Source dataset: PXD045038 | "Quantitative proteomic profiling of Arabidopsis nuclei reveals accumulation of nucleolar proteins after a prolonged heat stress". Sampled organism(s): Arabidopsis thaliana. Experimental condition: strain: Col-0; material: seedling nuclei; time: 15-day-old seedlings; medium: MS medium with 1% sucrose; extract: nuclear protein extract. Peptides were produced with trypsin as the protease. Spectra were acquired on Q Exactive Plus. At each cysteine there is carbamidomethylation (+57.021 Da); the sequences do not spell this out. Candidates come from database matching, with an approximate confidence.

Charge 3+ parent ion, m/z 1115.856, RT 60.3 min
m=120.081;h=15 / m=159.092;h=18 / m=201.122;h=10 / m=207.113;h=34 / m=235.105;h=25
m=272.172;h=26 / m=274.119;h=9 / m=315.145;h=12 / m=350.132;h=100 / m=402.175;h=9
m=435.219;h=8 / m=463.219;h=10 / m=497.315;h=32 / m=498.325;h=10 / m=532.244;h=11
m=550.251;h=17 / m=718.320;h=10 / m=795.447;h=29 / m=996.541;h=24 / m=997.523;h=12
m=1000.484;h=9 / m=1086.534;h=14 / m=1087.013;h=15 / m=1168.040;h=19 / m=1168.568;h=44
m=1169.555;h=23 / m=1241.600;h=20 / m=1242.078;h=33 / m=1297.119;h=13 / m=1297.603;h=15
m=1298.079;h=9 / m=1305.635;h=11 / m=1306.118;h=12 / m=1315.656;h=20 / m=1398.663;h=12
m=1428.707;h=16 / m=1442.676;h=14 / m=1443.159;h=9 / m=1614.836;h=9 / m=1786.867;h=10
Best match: SFDLSWQFYGDNVGDSVLFGDSNPSNPKPR 99%
Modified residues: none
Theoretical neutral mass: 3344.5374 Da
Matched intensity: 81%
Bond coverage: 18 of 29
Observed mass: 3344.546 Da
Stretches of unproven order: S1-F2, G10-D11, N12-V13, G14-D15, S16-V17, G20-D21, S22-N23, P24-N26, P27-K28, P29-R30
Annotated peaks: Imm-F (120.08), Imm-W (159.09), internal LS (201.12), a2+ (207.11), b2+ (235.11), y2+ (272.17), internal SW (274.12), internal WQ (315.15), b3+ (350.13), internal SWQ (402.18), b4+ (463.22), y4+ (497.32), b5-H2O+ (532.24), b5+ (550.25), b6-H2O+ (718.32), y7+ (795.45), y9+ (996.54), y19++ (1000.48), y21++ (1086.53), y22++ (1168.04), y11+ (1168.57), y23++ (1241.60), y24-NH3++ (1297.12), y12-H2O+ (1297.60), y24++ (1305.64), y12+ (1315.66), y25++ (1398.66), y13+ (1428.71), y15+ (1614.84), y17+ (1786.87)